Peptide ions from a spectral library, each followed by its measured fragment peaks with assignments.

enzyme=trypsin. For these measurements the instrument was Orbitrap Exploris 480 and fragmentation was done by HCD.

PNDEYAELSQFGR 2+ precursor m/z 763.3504
  (120.081,85) = immonium F
  (125.071,41)
  (129.102,43)
  (136.076,111) = immonium Y
  (143.118,32)
  (146.068,28)
  (147.111,23)
  (158.093,44) = y1-NH3
  (158.740,23)
  (167.082,158)
  (169.132,22)
  (175.119,193) = y1
  (183.149,34)
  (184.108,142) = a2
  (195.076,26) = b2-NH3
  (197.128,33)
  (211.144,25)
  (212.103,442) = b2
  (216.097,27) = SQ internal
  (228.979,55)
  (230.077,108) = ND internal
  (232.140,91) = y2
  (235.107,21) = YA internal
  (245.076,30) = DE internal
  (251.150,82)
  (255.145,28)
  (276.098,23)
  (310.103,97) = b3-NH3
  (327.130,502) = b3
  (333.168,30)
  (340.187,27)
  (351.177,37)
  (359.119,122) = NDE internal
  (361.220,123)
  (362.182,37) = y3-NH3
  (364.235,82)
  (379.209,102) = y3
  (390.239,26)
  (391.246,28)
  (393.137,31)
  (408.138,31) = DEY internal
  (410.165,43)
  (411.151,119)
  (421.137,27)
  (428.177,122) = a4
  (438.161,41) = b4-H2O
  (439.146,178) = b4-NH3
  (456.172,352) = b4
  (507.268,83) = y4
  (522.184,27) = NDEY internal
  (536.271,44)
  (556.201,35)
  (573.226,22)
  (574.212,45)
  (577.275,23) = y5-NH3
  (584.196,23)
  (591.240,102) = a5
  (594.300,394) = y5
  (602.212,53) = b5-NH3
  (619.235,94) = b5
  (645.248,26)
  (650.323,27)
  (662.273,46)
  (673.243,30) = b6-NH3
  (684.405,25)
  (690.256,30)
  (699.381,34)
  (707.384,473) = y6
  (714.887,32)
  (728.341,23)
  (735.388,61)
  (745.356,62)
  (754.834,33) = parent-NH3²⁺
  (786.452,23)
  (818.418,54) = y7-H2O
  (819.290,42)
  (836.426,501) = y7
  (872.460,23)
  (887.499,68)
  (889.459,41) = y8-H2O
  (890.441,27) = y8-NH3
  (907.463,999) = y8
  (988.544,61)
  (1052.510,30) = y9-H2O
  (1070.527,802) = y9
  (1089.589,78)
  (1118.591,26)
  (1175.703,91)
  (1181.561,70) = y10-H2O
  (1199.570,312) = y10
  (1218.637,75)
  (1296.601,31)
  (1297.562,28) = y11-NH3
  (1314.596,574) = y11
  (1331.721,59)
  (1410.629,25) = y12-H2O
  (1411.621,87) = y12-NH3
  (1428.642,477) = y12
  (1438.632,33)
  (1439.614,72)
Chance of being right: 0.90
Alternatives: PNDEYAEISQFGR	0.05

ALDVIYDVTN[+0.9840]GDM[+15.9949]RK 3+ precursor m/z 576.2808
  (120.081,147)
  (129.102,207) = y1-H2O
  (130.086,125) = y1-NH3
  (136.076,515) = immonium Y
  (136.088,42)
  (143.118,117)
  (145.061,36)
  (147.113,193) = y1
  (155.082,48)
  (157.134,999) = a2
  (159.092,209)
  (169.097,33)
  (171.077,37)
  (171.113,45)
  (173.093,77)
  (173.129,140) = VT-CO internal
  (175.119,118)
  (183.150,39)
  (185.129,317) = b2
  (185.164,172) = VI-CO internal
  (187.087,52)
  (187.107,377) = DV-CO internal
  (187.144,52)
  (193.098,40)
  (199.180,120)
  (200.140,75)
  (201.088,47)
  (201.124,88) = VT internal
  (204.134,53)
  (211.145,33)
  (212.104,60)
  (213.160,105) = VI internal
  (215.103,307) = DV internal
  (215.139,74)
  (216.103,46)
  (223.109,36)
  (226.119,65)
  (228.136,50)
  (228.986,89)
  (229.119,73) = LD internal
  (249.160,111) = IY-CO internal
  (251.105,50) = YD-CO internal
  (277.157,78) = IY internal
  (279.097,127) = YD internal
  (300.155,345) = b3
  (300.193,39)
  (328.187,186) = LDV internal
  (333.194,34)
  (371.228,54) = a4
  (386.253,70) = y3-CH4SO
  (392.182,131) = IYD internal
  (399.224,39) = b4
  (405.228,42)
  (419.693,32) = y7²⁺
  (450.250,94) = y3
  (469.227,72) = y8²⁺
  (491.248,51) = DVIY internal
  (510.268,35)
  (526.738,103) = y9²⁺
  (537.968,51)
  (544.295,33)
  (558.298,105) = y5-CH4SO
  (565.276,34) = y4
  (608.269,229) = y10²⁺
  (615.334,32)
  (622.291,160) = y5
  (623.303,32)
  (664.813,148) = y11²⁺
  (670.855,45)
  (671.351,47)
  (673.332,39) = y6-CH4SO
  (705.359,33)
  (737.333,102) = y6
  (740.353,40)
  (758.477,42)
  (761.394,32)
  (762.405,42)
  (763.404,52)
  (764.417,47)
  (771.865,74) = y13²⁺
  (774.375,164) = y7-CH4SO
  (795.406,31)
  (810.356,48)
  (820.371,37) = y7-H2O
  (838.375,275) = y7
  (856.388,43)
  (866.438,34)
  (873.453,88)
  (874.441,48)
  (906.421,42)
  (924.429,110)
  (937.437,134) = y8
  (938.454,40)
  (950.492,39)
  (951.559,42)
  (988.466,151) = y9-CH4SO
  (1052.473,204) = y9
  (1130.614,44)
  (1151.524,181)
  (1215.522,147) = y10
Chance of being right: 0.99